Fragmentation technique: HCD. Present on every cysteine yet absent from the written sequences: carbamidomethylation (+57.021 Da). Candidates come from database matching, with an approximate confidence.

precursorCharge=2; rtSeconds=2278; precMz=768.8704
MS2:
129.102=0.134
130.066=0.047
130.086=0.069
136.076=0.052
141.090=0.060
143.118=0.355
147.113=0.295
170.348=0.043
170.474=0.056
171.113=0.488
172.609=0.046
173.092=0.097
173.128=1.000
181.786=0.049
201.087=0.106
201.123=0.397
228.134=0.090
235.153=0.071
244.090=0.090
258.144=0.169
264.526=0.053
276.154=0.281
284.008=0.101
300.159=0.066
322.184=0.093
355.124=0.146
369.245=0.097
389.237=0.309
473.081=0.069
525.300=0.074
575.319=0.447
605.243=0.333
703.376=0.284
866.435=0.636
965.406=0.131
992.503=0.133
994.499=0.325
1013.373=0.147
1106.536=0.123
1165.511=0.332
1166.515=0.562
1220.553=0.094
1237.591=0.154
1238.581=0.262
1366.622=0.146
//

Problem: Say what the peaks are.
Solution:
mz,ion
147.113,y1
276.154,y2
389.237,y3
575.319,y4
703.376,y5
866.435,y6
994.499,y7
1237.591,y9
1366.622,y10
171.113,b2
300.159,b3
129.102,y1-H2O
130.086,y1-NH3
258.144,y2-H2O
1220.553,y9-NH3
143.118,a2
173.092,AE-CO internal
201.087,AE internal
244.090,DQ internal
136.076,immonium Y

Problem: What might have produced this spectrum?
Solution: VAEDQQYQWLEK
How sure: near certain, 99%

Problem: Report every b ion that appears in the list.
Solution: b2 and b3.

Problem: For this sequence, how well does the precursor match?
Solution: The theoretical m/z is 768.8701, which gives an error of +0.4 ppm.